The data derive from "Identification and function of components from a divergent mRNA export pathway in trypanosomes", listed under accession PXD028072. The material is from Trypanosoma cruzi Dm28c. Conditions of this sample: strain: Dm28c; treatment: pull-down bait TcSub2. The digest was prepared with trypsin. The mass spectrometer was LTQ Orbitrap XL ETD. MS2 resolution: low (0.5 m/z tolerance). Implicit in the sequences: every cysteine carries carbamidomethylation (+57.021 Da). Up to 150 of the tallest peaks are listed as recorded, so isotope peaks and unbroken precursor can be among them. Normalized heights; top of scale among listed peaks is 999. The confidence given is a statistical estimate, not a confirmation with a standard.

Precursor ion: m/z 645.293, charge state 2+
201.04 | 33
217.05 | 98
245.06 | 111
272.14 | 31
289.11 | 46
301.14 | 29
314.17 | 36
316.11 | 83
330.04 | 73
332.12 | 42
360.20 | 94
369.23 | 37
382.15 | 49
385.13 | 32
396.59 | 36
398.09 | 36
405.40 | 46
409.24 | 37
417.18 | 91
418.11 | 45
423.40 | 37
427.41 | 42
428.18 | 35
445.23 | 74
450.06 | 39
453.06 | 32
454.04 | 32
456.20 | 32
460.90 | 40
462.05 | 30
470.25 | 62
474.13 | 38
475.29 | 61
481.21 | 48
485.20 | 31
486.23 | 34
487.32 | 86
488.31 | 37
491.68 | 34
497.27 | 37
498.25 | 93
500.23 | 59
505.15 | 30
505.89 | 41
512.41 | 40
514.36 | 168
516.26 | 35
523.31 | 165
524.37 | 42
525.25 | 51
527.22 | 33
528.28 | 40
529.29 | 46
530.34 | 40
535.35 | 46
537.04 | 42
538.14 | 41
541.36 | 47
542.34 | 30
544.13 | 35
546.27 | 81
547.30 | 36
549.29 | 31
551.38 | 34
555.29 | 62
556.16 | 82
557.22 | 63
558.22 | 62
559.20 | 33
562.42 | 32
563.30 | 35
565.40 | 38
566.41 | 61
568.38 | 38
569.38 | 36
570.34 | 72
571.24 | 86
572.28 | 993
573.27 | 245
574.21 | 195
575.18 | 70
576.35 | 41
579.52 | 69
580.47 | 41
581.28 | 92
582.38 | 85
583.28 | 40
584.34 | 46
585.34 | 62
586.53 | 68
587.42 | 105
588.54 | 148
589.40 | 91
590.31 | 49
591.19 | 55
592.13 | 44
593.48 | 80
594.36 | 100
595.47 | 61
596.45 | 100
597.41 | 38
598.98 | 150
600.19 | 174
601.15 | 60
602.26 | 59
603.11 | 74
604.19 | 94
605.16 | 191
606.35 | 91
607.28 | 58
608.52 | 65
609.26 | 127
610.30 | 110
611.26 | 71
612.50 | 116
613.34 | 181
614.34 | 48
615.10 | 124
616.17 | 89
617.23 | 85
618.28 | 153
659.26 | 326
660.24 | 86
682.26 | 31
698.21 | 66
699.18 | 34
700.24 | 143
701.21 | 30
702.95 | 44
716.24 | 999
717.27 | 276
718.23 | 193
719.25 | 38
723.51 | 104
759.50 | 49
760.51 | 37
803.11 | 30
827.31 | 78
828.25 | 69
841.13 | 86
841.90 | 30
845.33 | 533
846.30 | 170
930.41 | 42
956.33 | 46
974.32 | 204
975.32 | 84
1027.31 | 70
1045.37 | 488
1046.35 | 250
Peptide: LMAEEGSPDANR, almost certain, 99%
Chemical formula: C51H84N16O21S
Matched intensity: 46%
Bonds covered: 8 of 11
Neutral mass: 1288.571 Da
Order not shown by the fragments: L1-M2, P8-D9, N11-R12
Assigned peaks:
a2: 217.05
b2: 245.06
y2: 289.11
b3: 316.11
y3: 360.20
a4: 417.18
b4: 445.23
y10++: 523.31
a5: 546.27
b5-H2O: 556.16
y5: 572.28
y5 isotope: 573.27
b5: 574.21
b5 isotope: 575.18
y6: 659.26
y6 isotope: 660.24
y7-H2O: 698.21
b7-H2O: 700.24
b7-H2O isotope: 701.21
y7: 716.24
y7 isotope: 717.27
y8-H2O: 827.31
y8: 845.33
y8 isotope: 846.30
b9: 930.41
y9-H2O: 956.33
y9: 974.32
y9 isotope: 975.32
y10: 1045.37
y10 isotope: 1046.35